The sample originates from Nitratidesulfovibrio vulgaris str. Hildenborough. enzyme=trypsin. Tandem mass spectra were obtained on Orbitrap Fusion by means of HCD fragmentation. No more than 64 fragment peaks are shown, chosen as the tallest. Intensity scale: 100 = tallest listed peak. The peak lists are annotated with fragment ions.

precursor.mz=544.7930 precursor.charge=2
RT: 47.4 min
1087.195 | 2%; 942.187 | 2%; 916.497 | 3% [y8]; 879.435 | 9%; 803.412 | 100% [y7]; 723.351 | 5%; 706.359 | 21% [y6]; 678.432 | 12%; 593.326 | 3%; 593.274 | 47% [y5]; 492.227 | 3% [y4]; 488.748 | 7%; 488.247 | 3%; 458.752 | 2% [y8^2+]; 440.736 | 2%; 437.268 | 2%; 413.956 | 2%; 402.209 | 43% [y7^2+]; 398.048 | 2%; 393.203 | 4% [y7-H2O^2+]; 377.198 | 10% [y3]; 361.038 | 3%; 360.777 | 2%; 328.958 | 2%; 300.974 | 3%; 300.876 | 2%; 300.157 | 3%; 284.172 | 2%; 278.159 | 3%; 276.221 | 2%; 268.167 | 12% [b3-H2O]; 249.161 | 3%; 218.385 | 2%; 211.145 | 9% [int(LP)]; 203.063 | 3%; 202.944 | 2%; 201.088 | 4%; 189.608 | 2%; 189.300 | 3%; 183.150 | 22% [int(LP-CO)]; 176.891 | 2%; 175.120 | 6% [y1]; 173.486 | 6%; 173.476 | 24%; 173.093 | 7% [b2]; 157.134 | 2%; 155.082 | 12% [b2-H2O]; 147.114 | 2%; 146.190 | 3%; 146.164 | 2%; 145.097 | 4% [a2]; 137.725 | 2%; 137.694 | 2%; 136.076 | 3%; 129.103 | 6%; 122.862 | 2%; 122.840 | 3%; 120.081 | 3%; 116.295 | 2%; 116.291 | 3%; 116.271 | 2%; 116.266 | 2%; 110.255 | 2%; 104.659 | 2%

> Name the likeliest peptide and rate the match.
ATLPITDAMR
Estimated probability: 99%

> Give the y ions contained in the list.
y1, y3, y4, y5, y6, y7 and y8.

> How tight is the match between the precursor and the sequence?
Referenced to the computed m/z of 544.7921, the error is +1.7 ppm.